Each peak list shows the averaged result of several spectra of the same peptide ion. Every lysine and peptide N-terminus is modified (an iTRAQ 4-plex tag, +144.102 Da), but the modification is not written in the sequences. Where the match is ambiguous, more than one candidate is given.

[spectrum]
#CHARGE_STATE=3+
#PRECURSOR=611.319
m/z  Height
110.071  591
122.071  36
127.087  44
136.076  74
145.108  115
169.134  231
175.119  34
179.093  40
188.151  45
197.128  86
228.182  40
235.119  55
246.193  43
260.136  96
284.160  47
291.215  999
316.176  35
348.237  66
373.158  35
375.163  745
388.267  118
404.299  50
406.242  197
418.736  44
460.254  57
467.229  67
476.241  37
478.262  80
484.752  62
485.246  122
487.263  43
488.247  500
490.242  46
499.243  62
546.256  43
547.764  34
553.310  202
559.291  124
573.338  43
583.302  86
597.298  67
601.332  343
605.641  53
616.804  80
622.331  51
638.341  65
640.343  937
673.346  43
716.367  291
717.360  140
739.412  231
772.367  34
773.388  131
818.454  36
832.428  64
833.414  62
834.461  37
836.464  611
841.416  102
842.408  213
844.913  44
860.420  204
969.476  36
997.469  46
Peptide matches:
- DDILNGSHPVSFDK (confidence 0.99)
Modifications: only the fixed ones
Chemical formula: C75[13C]6H126N20[15N]2O26
Order taken from the database: G6-S7
Peak annotations:
- immonium H, 110.071
- intact tag, 145.108
- internal-PV-CO, 169.134
- internal-PV, 197.128
- internal-HP, 235.119
- b1, 260.136
- internal-PVS, 284.160
- y1, 291.215
- b2, 375.163
- y2, 406.242
- y6++, 418.736
- a3, 460.254
- y7-H2O++, 478.262
- y7++, 487.263
- b3, 488.247
- internal-PVSFD, 546.256
- y3, 553.310
- y9++, 559.291
- a4, 573.338
- b4, 601.332
- p-NH3+++, 605.641
- y4-H2O, 622.331
- y4, 640.343
- y5, 739.412
- y6-H2O, 818.454
- y6, 836.464
- b7-H2O, 841.416
- b7-NH3, 842.408

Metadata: The sample analysed here came from Plasmodium falciparum. The experiment used HCD for fragmentation.